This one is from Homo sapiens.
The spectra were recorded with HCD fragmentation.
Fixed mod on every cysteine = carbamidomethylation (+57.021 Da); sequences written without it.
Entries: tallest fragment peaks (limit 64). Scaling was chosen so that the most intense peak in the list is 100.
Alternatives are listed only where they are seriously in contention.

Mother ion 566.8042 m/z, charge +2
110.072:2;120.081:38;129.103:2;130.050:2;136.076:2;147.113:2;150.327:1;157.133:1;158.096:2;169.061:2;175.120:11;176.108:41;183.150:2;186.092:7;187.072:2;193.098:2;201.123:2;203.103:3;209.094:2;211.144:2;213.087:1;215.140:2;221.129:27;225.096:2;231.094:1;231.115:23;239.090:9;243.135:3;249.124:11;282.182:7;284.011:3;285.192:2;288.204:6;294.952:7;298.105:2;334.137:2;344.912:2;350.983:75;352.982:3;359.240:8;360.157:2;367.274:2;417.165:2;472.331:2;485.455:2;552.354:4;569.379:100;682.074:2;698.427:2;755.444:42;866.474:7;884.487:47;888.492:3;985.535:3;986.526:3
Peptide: FTEGEPLALR 99%
Mods: none
Molecular formula: C51H81N13O16
Matched intensity: 64%
Protein: High affinity immunoglobulin gamma Fc receptor I (FCGR1A, P12314)
Protein's organism: Homo sapiens
Observed mass: 1131.594 Da
Residues the ladder does not order: P6-L7
Labelled peaks:
ion	m/z
y1	175.120
y2	288.204
y3	359.240
y5	569.379
y5^2	285.192
y6	698.427
y7	755.444
y8	884.487
y9	985.535
b2	249.124
y5-NH3	552.354
y8-H2O	866.474
b2-H2O	231.115
b3-H2O	360.157
a2	221.129
internal EG-H2O	169.061
internal PL-CO	183.150
internal EG	187.072
internal PL	211.144
internal PLA	282.182
internal TEGE	417.165
imm(F)	120.081